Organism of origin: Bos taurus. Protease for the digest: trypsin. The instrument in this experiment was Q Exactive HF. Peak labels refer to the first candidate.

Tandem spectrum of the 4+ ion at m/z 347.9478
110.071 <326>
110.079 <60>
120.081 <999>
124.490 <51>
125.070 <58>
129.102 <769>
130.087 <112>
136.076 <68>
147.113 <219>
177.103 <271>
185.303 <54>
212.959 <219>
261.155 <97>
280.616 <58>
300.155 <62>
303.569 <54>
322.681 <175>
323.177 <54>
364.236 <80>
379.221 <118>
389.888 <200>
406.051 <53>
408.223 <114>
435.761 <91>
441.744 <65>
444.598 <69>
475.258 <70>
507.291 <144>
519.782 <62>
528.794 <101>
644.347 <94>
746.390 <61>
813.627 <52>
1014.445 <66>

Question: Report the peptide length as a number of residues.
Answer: Peptide length = 12 residues.

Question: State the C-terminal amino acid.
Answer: Lysine, written K.

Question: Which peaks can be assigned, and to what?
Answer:
- 120.081: immonium F
- 129.102: y1-H2O
- 110.071: immonium H
- 177.103: a2
- 147.113: y1
- 322.681: y5^2
- 507.291: y4
- 379.221: y6^2
- 408.223: y3
- 130.087: y1-NH3
- 528.794: y9^2
- 261.155: y2
- 644.347: y5
- 435.761: y7^2
- 364.236: int LIH
- 441.744: b8^2
- 300.155: int GEL

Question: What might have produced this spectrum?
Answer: GFKGELIHVFNK
ID confidence: 99%

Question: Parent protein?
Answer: 5'-nucleotidase (LOC534181, A0A3Q1MUV7), residues 267 to 278 (other genes whose proteins hold it: 1).

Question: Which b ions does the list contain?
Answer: b8.